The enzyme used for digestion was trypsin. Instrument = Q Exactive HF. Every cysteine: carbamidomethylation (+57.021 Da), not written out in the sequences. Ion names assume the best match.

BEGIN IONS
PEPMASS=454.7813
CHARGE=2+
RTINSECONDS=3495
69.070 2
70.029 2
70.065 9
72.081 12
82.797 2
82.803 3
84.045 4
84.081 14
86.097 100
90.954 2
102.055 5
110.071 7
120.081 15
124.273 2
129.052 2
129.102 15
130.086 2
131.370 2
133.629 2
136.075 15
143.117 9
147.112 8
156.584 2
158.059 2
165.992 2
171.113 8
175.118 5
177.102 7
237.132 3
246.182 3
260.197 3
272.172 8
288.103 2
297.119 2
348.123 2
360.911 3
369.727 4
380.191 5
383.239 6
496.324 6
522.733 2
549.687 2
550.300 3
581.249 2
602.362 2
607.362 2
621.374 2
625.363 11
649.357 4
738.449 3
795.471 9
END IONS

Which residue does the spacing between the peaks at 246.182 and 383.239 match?
The step is 137.057; histidine (H) has residue mass 137.059 and matches it.

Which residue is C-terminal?
Lysine (K).

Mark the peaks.
y(1) +K: 147.112
y(2) +V: 246.182
y(3) +H: 383.239
y(4) +L: 496.324
y(5) +E: 625.363
y(6) +I: 738.449
y(6)²⁺: 369.727
y(7) +G: 795.471
b(2) +LG: 171.113
y(1)-H2O: 129.102
y(1)-NH3: 130.086
a(2): 143.117
int. HV: 237.132
int. ELH: 380.191
imm V: 72.081
imm E-H2O: 84.045
imm K-NH3: 84.081
imm L/I: 86.097
imm E: 102.055
imm H: 110.071

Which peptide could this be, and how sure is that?
LGIELHVK (firm, 99%)

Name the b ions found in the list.
b2.

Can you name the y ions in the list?
y1, y2, y3, y4, y5, y6 and y7.